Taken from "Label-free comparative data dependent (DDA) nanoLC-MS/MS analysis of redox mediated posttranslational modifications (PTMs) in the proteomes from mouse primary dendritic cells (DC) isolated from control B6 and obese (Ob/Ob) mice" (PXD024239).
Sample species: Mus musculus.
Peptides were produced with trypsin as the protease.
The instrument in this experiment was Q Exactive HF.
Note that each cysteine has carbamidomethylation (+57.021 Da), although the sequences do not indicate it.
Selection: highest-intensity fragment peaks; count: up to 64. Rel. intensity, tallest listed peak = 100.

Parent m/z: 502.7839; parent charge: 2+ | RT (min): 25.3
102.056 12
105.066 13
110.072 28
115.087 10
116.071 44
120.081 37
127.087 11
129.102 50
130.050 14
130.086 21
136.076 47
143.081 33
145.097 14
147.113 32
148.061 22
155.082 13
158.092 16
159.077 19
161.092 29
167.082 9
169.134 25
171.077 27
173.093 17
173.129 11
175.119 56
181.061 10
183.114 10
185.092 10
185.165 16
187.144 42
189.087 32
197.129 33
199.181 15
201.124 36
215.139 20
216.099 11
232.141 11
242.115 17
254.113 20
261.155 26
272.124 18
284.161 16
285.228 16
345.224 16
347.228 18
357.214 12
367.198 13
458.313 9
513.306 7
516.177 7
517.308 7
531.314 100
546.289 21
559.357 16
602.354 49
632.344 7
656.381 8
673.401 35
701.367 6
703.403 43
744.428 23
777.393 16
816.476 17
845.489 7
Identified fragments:
129.10,y1-H2O
130.09,y1-NH3
147.11,y1
161.09,a2
171.08,b2-H2O
189.09,b2
254.11,int. PSS-H2O
272.12,int. PSS
284.16,b3-H2O
347.23,y3
513.31,y5-H2O
531.31,y5
602.35,y6
703.40,y7
816.48,y8
Best hit: STLTAPSSLK (99%)
Precursor mass error: -1.7 ppm
Bonds covered: 6 of 9
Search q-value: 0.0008
Protein match: SEC24 homolog B, COPII coat complex component (Sec24b, Q80ZX0)
Observed mass: 1003.553 Da